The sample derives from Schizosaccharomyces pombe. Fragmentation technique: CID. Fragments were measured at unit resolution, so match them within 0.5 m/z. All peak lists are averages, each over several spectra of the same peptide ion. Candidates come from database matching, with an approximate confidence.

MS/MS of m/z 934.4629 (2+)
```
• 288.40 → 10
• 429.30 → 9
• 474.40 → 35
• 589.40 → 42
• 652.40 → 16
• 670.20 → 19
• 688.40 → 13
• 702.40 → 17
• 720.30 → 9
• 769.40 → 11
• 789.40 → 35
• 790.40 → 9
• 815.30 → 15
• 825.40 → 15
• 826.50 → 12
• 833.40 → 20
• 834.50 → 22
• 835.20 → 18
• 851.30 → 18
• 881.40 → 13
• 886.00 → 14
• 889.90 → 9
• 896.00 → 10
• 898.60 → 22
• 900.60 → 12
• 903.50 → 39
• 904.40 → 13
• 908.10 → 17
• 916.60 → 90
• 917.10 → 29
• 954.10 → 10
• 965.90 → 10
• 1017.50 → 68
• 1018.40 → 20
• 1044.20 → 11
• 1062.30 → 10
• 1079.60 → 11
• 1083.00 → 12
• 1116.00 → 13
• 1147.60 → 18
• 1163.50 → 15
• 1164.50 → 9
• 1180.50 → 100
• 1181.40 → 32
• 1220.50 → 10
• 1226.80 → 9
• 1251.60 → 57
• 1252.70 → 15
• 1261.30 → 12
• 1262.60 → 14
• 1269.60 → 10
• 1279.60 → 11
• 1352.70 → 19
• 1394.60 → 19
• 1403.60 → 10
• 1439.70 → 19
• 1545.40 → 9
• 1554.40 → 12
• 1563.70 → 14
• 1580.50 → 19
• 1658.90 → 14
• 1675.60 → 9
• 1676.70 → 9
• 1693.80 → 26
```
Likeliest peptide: SLLDSTAYNNSLDWLR [0.99]
Elemental formula: C82H126N22O28 | Cleavages seen: 12 of 15 | Residues whose order the peaks leave open: S1-L2, L3-D4, W14-L15
Interpreted peaks: 429.30 -> b(4), 474.40 -> y(3), 589.40 -> y(4), 688.40 -> b(7), 702.40 -> y(5), 720.30 -> y(12) 2+, 789.40 -> y(6), 790.40 -> y(6) M+1, 833.40 -> b(8)-H2O, 834.50 -> y(14) 2+, 851.30 -> b(8), 903.50 -> y(7), 904.40 -> y(7) M+1, 1017.50 -> y(8), 1018.40 -> y(8) M+1, 1079.60 -> b(10), 1163.50 -> y(9)-NH3, 1164.50 -> y(9)-NH3 M+1, 1180.50 -> y(9), 1181.40 -> y(9) M+1, 1251.60 -> y(10), 1252.70 -> y(10) M+1, 1262.60 -> b(12)-NH3, 1279.60 -> b(12), 1352.70 -> y(11), 1394.60 -> b(13), 1439.70 -> y(12), 1563.70 -> b(14)-NH3, 1693.80 -> b(15)